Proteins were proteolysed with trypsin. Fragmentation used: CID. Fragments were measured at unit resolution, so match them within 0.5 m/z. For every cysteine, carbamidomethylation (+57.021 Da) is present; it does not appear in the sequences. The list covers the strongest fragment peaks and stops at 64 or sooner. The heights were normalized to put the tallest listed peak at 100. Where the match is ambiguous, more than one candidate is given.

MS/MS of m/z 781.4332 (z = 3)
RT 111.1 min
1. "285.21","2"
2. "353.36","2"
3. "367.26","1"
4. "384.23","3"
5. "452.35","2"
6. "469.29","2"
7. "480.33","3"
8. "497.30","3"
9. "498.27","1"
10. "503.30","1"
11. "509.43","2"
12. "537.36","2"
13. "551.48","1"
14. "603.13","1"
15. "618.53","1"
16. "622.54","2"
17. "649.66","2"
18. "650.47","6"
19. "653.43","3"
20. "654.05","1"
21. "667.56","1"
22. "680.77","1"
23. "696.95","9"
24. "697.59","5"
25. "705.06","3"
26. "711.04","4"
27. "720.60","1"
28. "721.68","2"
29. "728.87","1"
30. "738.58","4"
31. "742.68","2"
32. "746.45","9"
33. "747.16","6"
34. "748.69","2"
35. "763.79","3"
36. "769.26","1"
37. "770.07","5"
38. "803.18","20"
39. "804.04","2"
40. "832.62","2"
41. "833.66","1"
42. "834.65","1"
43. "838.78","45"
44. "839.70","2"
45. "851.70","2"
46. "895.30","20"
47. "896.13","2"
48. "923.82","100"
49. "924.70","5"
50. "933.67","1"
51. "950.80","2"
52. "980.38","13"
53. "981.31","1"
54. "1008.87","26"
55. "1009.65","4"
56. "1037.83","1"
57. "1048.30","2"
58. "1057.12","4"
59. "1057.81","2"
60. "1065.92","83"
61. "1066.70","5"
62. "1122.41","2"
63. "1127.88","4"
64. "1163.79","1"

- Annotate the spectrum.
  653.43 = y12^2, 696.95 = y13^2 +S, 746.45 = y14^2 +V, 803.18 = y15^2 +L, 838.78 = y16^2 +A, 895.30 = y17^2 +I, 923.82 = y18^2 +G, 980.38 = y19^2 +L, 1008.87 = y20^2 +G, 1065.92 = y21^2 +N, 1122.41 = y22^2 +L, 384.23 = b4, 497.30 = b5 +L, 738.58 = b8 +GIA, 480.33 = b5-17, 650.47 = b7-17, 498.27 = b5 13C

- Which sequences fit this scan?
  VLNGLGIALVSTSEGVITDKEAR
Est. probability: 99%

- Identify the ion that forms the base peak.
  At m/z 923.82: y18^2, corresponding to the last 18 residues (GIALVSTSEGVITDKEAR), charge 2+.

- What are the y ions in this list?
  y12, y13, y14, y15, y16, y17, y18, y19, y20, y21 and y22.